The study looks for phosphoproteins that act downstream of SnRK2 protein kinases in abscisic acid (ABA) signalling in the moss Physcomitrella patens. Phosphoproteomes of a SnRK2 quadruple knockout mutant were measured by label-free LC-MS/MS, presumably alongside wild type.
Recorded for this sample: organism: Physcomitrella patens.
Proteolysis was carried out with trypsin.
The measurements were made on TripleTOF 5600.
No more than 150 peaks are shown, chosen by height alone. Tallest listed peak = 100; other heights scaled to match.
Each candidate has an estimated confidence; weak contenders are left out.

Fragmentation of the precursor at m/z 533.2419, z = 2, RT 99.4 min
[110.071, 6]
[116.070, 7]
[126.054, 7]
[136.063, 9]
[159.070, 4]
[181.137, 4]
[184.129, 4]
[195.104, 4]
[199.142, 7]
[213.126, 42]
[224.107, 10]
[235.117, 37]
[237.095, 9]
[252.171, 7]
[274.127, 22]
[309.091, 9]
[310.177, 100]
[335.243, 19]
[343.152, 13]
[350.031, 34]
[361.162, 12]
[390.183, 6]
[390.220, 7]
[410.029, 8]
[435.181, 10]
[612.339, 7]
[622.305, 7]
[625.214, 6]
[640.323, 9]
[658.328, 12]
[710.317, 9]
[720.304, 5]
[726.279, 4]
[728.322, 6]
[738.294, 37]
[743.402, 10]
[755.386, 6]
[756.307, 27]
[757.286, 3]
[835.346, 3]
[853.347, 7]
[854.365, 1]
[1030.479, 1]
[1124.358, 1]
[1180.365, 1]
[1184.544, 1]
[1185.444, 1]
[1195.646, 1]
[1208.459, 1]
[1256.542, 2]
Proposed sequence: unknown